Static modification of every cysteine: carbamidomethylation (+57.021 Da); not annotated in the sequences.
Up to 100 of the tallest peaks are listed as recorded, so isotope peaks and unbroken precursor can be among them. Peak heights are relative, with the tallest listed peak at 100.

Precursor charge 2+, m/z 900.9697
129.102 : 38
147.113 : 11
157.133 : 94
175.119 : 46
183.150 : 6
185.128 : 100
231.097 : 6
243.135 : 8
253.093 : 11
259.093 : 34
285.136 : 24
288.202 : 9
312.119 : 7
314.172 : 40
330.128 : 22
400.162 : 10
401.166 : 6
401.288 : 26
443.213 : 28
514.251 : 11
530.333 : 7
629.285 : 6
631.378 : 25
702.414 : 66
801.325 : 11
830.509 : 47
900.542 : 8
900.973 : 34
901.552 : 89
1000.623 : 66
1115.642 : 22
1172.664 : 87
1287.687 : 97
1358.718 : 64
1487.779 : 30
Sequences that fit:
1. ALEEADGDVAKATEILR (prob. 0.99)
Modified residues: none
Monoisotopic mass: 1799.9265 Da
Error: -0.9 ppm
Matched intensity: 83%
Bond coverage: 14 of 16
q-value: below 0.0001
Protein match: Translation elongation factor Ts (tsf, A0ACD4B1G6)
Precursor neutral mass: 1799.925 Da
Fragment ions: 157.133 = a2, 175.119 = y1, 185.128 = b2, 231.097 = internal TE, 243.135 = internal LE, 259.093 = internal EE, 288.202 = y2, 312.119 = internal EEA-H2O, 314.172 = b3, 330.128 = internal EEA, 401.288 = y3, 443.213 = b4, 514.251 = b5, 530.333 = y4, 629.285 = b6, 631.378 = y5, 702.414 = y6, 801.325 = b8, 830.509 = y7, 900.973 = parent++, 1000.623 = y9, 1115.642 = y10, 1172.664 = y11, 1287.687 = y12, 1358.718 = y13, 1487.779 = y14

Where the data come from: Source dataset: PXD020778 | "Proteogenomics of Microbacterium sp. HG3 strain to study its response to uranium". The sample comes from Microbacterium sp. Sample details: strain: HG3. Digestion was done with trypsin. The instrument used was Q Exactive HF.